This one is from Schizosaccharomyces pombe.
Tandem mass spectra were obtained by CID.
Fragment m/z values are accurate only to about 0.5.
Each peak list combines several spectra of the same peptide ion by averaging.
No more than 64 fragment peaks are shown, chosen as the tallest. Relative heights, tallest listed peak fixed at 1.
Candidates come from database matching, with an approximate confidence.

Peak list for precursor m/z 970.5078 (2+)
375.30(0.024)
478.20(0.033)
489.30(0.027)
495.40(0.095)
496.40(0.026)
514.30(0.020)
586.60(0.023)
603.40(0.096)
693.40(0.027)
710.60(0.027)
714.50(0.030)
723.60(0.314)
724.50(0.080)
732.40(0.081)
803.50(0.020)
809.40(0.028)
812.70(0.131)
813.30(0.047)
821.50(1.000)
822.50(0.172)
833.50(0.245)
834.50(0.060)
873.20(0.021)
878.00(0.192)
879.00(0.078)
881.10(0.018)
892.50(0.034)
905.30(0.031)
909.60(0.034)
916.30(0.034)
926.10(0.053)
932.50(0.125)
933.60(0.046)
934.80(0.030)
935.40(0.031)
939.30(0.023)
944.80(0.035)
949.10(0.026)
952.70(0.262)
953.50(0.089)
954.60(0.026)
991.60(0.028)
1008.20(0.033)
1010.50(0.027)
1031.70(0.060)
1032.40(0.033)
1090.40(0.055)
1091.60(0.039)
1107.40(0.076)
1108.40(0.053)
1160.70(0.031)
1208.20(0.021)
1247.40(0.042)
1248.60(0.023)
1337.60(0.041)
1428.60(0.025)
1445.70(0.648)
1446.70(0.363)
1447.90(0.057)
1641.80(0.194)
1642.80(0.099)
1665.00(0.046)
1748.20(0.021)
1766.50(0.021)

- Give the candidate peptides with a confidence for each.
  ANIPVPTSEVVTENNVTR (0.99)

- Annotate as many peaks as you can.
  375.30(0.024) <y3>
478.20(0.033) <b5-NH3>
489.30(0.027) <y4>
495.40(0.095) <b5>
496.40(0.026) <b5 isotope>
514.30(0.020) <unassigned>
586.60(0.023) <unassigned>
603.40(0.096) <y5>
693.40(0.027) <b7>
710.60(0.027) <unassigned>
714.50(0.030) <unassigned>
723.60(0.314) <y13(2+)>
724.50(0.080) <unassigned>
732.40(0.081) <y6>
803.50(0.020) <unassigned>
809.40(0.028) <unassigned>
812.70(0.131) <y15-H2O(2+)>
813.30(0.047) <unassigned>
821.50(1.000) <y15(2+)>
822.50(0.172) <unassigned>
833.50(0.245) <y7>
834.50(0.060) <y7 isotope>
873.20(0.021) <unassigned>
878.00(0.192) <y16(2+)>
879.00(0.078) <unassigned>
881.10(0.018) <unassigned>
892.50(0.034) <b9-NH3>
905.30(0.031) <unassigned>
909.60(0.034) <b9>
916.30(0.034) <unassigned>
926.10(0.053) <unassigned>
932.50(0.125) <y8>
933.60(0.046) <y8 isotope>
934.80(0.030) <unassigned>
935.40(0.031) <unassigned>
939.30(0.023) <unassigned>
944.80(0.035) <unassigned>
949.10(0.026) <unassigned>
952.70(0.262) <unassigned>
953.50(0.089) <unassigned>
954.60(0.026) <unassigned>
991.60(0.028) <b10-NH3>
1008.20(0.033) <unassigned>
1010.50(0.027) <unassigned>
1031.70(0.060) <y9>
1032.40(0.033) <unassigned>
1090.40(0.055) <unassigned>
1091.60(0.039) <unassigned>
1107.40(0.076) <unassigned>
1108.40(0.053) <unassigned>
1160.70(0.031) <y10>
1208.20(0.021) <unassigned>
1247.40(0.042) <unassigned>
1248.60(0.023) <unassigned>
1337.60(0.041) <b13>
1428.60(0.025) <unassigned>
1445.70(0.648) <y13>
1446.70(0.363) <y13 isotope>
1447.90(0.057) <unassigned>
1641.80(0.194) <y15>
1642.80(0.099) <y15 isotope>
1665.00(0.046) <b16>
1748.20(0.021) <unassigned>
1766.50(0.021) <unassigned>

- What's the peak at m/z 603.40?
  m/z 603.40 corresponds to y5, i.e. the last 5 residues (NNVTR), charge 1+.

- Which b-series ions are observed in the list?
  b5, b7, b9, b13 and b16.

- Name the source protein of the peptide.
  Uncharacterized protein C2F7.07c (SPAC2F7.07c, Q09698), residues 200 to 217.